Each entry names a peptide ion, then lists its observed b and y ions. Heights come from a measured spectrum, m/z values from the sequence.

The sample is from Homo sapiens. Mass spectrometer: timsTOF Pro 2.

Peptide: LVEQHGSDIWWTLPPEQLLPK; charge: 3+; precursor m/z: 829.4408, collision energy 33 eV
244.166;35 <y2+>
342.202;17 <b3+>
412.747;35 <y7++>
461.274;92 <y8++>
470.261;32 <b4+>
517.816;26 <y9++>
583.285;31 <b10++>
598.392;36 <y5+>
676.325;26 <b11++>
726.849;59 <b12++>
727.435;8 <y6+>
783.391;43 <b13++>
824.488;26 <y7+>
866.400;54 <b8+>
921.540;100 <y8+>
979.484;16 <b9+>
1034.625;50 <y9+>
1122.078;8 <b19++>
1135.672;29 <y10+>
1165.564;8 <b10+>
1321.751;22 <y11+>
1351.643;44 <b11+>
1452.691;8 <b12+>
1565.775;8 <b13+>

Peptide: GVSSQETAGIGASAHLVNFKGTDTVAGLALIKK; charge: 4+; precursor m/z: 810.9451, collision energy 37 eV
275.208;25 <y2+>
388.292;43 <y3+>
407.281;47 <y8++>
456.816;43 <y9++>
459.220;20 <b5+>
501.376;40 <y4+>
572.413;58 <y5+>
588.262;52 <b6+>
685.497;22 <y6+>
707.935;43 <y14++>
742.519;26 <y7+>
813.556;9 <y8+>
838.491;21 <y16++>
888.025;57 <y17++>
912.624;9 <y9+>
930.453;40 <b10+>
987.474;10 <b11+>
1013.096;39 <y19++>
1013.672;9 <y10+>
1058.511;43 <b12+>
1092.131;25 <y21++>
1128.699;60 <y11+>
1156.160;9 <y23++>
1229.746;25 <y12+>
1241.213;24 <y25++>
1276.732;55 <y26++>
1278.638;38 <b27++>
1286.768;12 <y13+>
1327.255;43 <y27++>
1391.777;100 <y28++>
1483.783;21 <b31++>

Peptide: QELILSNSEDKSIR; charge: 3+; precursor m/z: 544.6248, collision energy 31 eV
371.193;36 <b3+>
375.235;100 <y3+>
417.719;81 <y7++>
474.741;30 <y8++>
503.330;95 <y4+>
518.257;89 <y9++>
574.799;11 <y10++>
618.357;22 <y5+>
687.883;26 <y12++>
729.378;31 <b13++>
747.400;84 <y6+>
834.432;25 <y7+>
948.474;23 <y8+>
1035.506;10 <y9+>
1148.591;33 <y10+>